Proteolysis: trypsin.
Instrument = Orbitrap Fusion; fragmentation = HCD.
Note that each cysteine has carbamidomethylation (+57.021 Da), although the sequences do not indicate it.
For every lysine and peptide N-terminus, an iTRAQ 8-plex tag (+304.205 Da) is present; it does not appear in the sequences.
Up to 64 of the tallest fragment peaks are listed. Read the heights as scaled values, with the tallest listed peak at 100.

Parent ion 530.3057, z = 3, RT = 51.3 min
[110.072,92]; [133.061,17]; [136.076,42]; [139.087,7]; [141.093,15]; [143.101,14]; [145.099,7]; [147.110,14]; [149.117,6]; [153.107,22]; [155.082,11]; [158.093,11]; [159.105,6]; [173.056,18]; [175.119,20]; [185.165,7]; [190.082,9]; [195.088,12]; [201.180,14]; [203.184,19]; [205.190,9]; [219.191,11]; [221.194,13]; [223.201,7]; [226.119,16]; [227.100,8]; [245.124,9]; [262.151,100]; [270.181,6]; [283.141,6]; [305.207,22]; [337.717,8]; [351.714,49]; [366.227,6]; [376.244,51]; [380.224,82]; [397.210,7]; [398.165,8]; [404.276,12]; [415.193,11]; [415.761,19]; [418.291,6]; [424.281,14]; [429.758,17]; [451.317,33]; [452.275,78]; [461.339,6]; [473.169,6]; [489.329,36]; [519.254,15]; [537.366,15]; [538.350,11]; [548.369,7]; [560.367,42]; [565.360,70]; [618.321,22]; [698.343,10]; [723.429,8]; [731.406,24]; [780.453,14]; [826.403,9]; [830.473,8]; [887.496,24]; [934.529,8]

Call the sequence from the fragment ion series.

The precursor, m/z 530.3057 with charge state 3+, has neutral mass 1587.895 Da.

y ladder (C-terminus first), start = water + proton (19.018):
y1 175.119: +156.101 = R
y2 262.151: +87.032 = S
y? 519.254: +257.103 = a gap that fits A + W, or C(+57.02) + P, or E + Q (order open)
y? 618.321: +99.067 = V
y? 731.406: +113.085 = L/I
y? 830.473: +99.067 = V
y? 887.496: +57.023 = G
Going from the last y ion to the whole peptide (MH+): 701.41 = a gap (residues unknown)

b ladder, read from the N-terminal end, beginning with a proton (1.007):
b1 452.275: +451.268 = F with the terminal +304.21
b2 565.360: +113.085 = L/I

Given the precursor mass, the b ion at 565.360 and the y ion at 887.496 break bonds that are 137.05 apart: H

The steps fix FLHGVLV<gap 257.103>SR, where a mass stands for residues that they leave open. L = Leu or Ile.

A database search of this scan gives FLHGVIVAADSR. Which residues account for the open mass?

257.103: AAD, 257.101 by calculation
Its calculated mass is 1587.904 Da, and the precursor gives 1587.895.

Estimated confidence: near certain
Peak assignments: 175.119 y1; 262.151 y2; 519.254 y5; 618.321 y6; 731.406 y7; 830.473 y8; 887.496 y9; 452.275 b1; 565.360 b2; 351.714 b3²⁺; 380.224 b4²⁺; 429.758 b5²⁺; 158.093 y1-NH3; 245.124 y2-NH3; 424.281 a1; 537.366 a2; 195.088 HG internal; 270.181 GVI internal; 110.072 imm H